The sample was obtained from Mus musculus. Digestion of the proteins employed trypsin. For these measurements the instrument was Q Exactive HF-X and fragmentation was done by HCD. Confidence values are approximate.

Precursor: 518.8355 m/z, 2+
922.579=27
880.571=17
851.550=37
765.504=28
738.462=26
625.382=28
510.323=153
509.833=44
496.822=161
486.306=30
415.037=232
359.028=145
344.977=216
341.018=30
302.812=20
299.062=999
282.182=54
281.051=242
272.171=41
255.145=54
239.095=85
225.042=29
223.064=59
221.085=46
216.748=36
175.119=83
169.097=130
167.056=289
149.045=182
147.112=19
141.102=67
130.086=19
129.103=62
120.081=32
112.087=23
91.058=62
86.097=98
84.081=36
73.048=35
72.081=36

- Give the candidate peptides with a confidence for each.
  PALLRLTPR [99%]

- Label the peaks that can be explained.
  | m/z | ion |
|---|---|
| 86.097 | immonium L/I |
| 112.087 | immonium R-NH3 |
| 141.102 | a2 |
| 169.097 | b2 |
| 175.119 | y1 |
| 255.145 | y2-NH3 |
| 272.171 | y2 |
| 282.182 | b3 |
| 486.306 | y4 |
| 509.833 | prec-H2O²⁺ |
| 510.323 | prec-NH3²⁺ |
| 625.382 | y5-NH3 |
| 738.462 | y6-NH3 |
| 765.504 | b7 |
| 851.550 | y7-NH3 |
| 922.579 | y8-NH3 |